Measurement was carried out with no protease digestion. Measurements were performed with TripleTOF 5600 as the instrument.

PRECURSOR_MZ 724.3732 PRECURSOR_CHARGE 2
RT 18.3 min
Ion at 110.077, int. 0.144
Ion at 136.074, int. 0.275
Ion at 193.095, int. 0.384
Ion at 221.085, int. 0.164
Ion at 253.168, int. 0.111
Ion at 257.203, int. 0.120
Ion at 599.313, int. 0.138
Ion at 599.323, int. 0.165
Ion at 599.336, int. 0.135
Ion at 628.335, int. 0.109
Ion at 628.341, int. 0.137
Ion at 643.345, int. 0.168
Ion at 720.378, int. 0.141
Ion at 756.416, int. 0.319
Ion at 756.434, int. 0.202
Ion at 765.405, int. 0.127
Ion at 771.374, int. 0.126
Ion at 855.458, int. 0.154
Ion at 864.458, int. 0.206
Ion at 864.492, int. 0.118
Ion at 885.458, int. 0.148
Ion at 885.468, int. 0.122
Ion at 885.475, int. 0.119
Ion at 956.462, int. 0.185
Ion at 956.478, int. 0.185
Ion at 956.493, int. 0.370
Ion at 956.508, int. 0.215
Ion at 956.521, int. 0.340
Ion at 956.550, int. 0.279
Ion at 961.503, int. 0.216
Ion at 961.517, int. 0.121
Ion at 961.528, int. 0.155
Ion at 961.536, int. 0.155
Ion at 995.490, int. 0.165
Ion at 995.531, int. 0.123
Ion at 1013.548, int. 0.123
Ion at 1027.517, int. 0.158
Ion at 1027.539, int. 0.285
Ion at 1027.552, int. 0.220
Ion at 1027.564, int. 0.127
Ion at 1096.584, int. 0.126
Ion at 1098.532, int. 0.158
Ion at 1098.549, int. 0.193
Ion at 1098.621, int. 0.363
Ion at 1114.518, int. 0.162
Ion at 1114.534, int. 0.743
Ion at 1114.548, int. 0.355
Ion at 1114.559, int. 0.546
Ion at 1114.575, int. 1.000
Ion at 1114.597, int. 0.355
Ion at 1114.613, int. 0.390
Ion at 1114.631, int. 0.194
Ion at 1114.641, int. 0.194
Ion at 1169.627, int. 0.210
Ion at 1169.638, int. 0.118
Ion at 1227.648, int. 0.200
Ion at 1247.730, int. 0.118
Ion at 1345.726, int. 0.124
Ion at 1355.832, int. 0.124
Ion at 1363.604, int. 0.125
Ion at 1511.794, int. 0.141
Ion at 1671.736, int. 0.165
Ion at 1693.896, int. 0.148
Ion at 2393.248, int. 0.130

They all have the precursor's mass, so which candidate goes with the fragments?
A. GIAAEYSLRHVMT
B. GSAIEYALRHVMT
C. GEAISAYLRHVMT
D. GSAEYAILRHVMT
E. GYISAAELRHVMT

The answer is E, GYISAAELRHVMT.

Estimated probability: 99%
Fragment assignments: 136.07 (imm. Y), 193.10 (a2), 221.09 (b2), 599.32 (b11^2+), 643.35 (y5), 756.42 (y6), 885.46 (y7), 956.49 (y8), 961.52 (b9), 1027.54 (y9), 1096.58 (y10-18), 1098.55 (b10), 1114.58 (y10), 1227.65 (y11)